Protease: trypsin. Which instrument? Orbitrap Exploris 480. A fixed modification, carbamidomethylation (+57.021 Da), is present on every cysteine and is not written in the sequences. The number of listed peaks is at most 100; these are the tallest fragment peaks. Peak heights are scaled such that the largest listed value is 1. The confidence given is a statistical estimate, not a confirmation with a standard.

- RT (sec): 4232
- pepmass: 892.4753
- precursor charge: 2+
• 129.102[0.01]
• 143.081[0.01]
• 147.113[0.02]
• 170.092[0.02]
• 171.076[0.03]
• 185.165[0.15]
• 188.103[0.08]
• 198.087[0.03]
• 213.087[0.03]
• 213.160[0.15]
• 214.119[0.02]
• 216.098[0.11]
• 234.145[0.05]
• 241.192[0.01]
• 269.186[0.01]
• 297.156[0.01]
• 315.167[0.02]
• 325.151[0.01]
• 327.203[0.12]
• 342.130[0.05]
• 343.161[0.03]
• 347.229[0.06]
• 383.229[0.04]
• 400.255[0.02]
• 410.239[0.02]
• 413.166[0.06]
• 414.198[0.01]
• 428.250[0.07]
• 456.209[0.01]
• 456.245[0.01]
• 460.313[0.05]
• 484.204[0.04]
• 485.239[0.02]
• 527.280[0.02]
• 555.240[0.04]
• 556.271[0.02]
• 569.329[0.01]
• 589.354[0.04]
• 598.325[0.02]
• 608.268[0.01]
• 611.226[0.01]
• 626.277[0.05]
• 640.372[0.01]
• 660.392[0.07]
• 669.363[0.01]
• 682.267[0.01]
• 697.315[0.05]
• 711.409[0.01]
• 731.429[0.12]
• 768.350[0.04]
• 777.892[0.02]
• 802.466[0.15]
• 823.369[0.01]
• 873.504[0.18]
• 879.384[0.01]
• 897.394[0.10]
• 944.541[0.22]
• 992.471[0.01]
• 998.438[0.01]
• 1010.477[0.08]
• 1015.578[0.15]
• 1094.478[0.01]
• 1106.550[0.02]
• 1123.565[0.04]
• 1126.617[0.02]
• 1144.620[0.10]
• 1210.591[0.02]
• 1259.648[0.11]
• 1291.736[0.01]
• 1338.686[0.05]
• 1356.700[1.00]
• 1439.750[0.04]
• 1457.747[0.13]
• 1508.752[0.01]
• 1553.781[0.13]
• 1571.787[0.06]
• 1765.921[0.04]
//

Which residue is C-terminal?
It is lysine (K).

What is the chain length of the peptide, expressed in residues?
A total of 18 residues.

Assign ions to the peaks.
129.10 y1-H2O
143.08 internal AA
147.11 y1
185.17 a2
188.10 internal NT-CO
198.09 internal NT-H2O
213.09 internal PD
213.16 b2
214.12 internal VN
216.10 internal NT
234.15 y2
297.16 internal VNT-H2O
315.17 internal VNT
327.20 b3
342.13 internal PDE
343.16 internal EAAA
347.23 y3
400.26 a4
410.24 b4-H2O
413.17 internal PDEA
428.25 b4
460.31 y4
484.20 internal PDEAA
555.24 internal PDEAAA
589.35 y5
660.39 y6
731.43 y7
777.89 y16-NH3 2+
802.47 y8
873.50 y9
944.54 y10
1015.58 y11
1106.55 b12-H2O
1126.62 y12-H2O
1144.62 y12
1259.65 y13
1338.69 y14-H2O
1356.70 y14
1457.75 y15
1553.78 y16-H2O
1571.79 y16

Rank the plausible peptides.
{"LVNTPDEAAAAAAEILSK": 0.99}

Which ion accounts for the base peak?
The signal at m/z 1356.700 is annotated y14: the last 14 residues (PDEAAAAAAEILSK), charge 1+.

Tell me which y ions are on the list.
y1, y2, y3, y4, y5, y6, y7, y8, y9, y10, y11, y12, y13, y14, y15 and y16.